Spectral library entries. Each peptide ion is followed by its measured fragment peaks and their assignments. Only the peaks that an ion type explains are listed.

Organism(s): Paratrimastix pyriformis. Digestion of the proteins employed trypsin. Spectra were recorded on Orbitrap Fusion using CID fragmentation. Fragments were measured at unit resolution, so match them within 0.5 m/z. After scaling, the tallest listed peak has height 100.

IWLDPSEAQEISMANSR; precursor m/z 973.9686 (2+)
(300.2 36) [b2]
(376.1 13) [y3]
(413.3 8) [b3]
(447.3 25) [y4]
(448.1 7) [y4 isotope]
(528.2 22) [b4]
(578.2 15) [y5]
(665.3 70) [y6]
(666.3 36) [y6 isotope]
(710.7 99) [y13++]
(768.2 17) [y14++]
(778.4 24) [y7]
(779.2 10) [y7 isotope]
(824.8 38) [y15++]
(841.4 23) [b7]
(842.6 13) [b7 isotope]
(907.3 18) [y8]
(912.5 13) [b8]
(917.6 15) [y16++]
(1035.6 21) [y9]
(1036.6 16) [y9 isotope]
(1040.5 6) [b9]
(1106.6 36) [y10]
(1107.7 20) [y10 isotope]
(1169.6 8) [b10]
(1282.8 22) [b11]
(1322.7 6) [y12]
(1402.8 6) [y13-NH3]
(1419.8 100) [y13]
(1534.8 28) [y14]
Reliability: 99%

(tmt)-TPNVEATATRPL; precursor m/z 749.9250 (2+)
(229.2 3) [y2]
(303.3 13) [a1]
(331.3 31) [b1]
(486.3 3) [y4]
(514.3 6) [a3]
(542.3 4) [b3]
(557.4 5) [y5]
(584.9 6) [y11++]
(613.4 9) [a4]
(635.9 51) [b10++]
(729.3 34) [y7]
(741.0 45) [precursor-H2O++]
(770.4 17) [b5]
(858.4 12) [y8]
(940.6 5) [y9-NH3]
(942.5 8) [b7]
(957.6 5) [y9]
(1013.5 6) [b8]
(1071.6 3) [y10]
(1114.7 4) [b9]
(1168.8 100) [y11]
Reliability: 99%

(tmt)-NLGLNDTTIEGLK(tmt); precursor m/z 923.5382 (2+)
(344.3 21) [b1]
(376.3 26) [y1]
(429.3 9) [a2]
(457.3 20) [b2]
(489.4 7) [y2]
(514.3 22) [b3]
(546.3 51) [y3]
(547.1 5) [y3 isotope]
(599.3 7) [a4]
(627.4 20) [b4]
(675.5 29) [y4]
(741.4 17) [b5]
(742.4 3) [b5 isotope]
(788.5 18) [y5]
(839.5 4) [b6-NH3]
(856.6 96) [b6]
(889.7 14) [y6]
(914.9 100) [precursor-H2O++]
(957.6 10) [b7]
(972.5 3) [y7-H2O]
(990.8 86) [y7]
(1040.6 7) [b8-H2O]
(1058.6 12) [b8]
(1059.5 3) [b8 isotope]
(1087.7 3) [y8-H2O]
(1105.7 17) [y8]
(1153.7 11) [b9-H2O]
(1171.7 16) [b9]
(1202.7 3) [y9-NH3]
(1219.8 31) [y9]
(1220.9 4) [y9 isotope]
(1272.9 3) [a10]
(1283.9 5) [b10-NH3]
(1300.9 45) [b10]
(1332.9 9) [y10]
(1357.9 10) [b11]
(1389.9 36) [y11]
(1391.1 7) [y11 isotope]
(1442.9 4) [a12]
(1453.9 4) [b12-NH3]
(1471.0 23) [b12]
(1503.1 20) [y12]
Reliability: 99%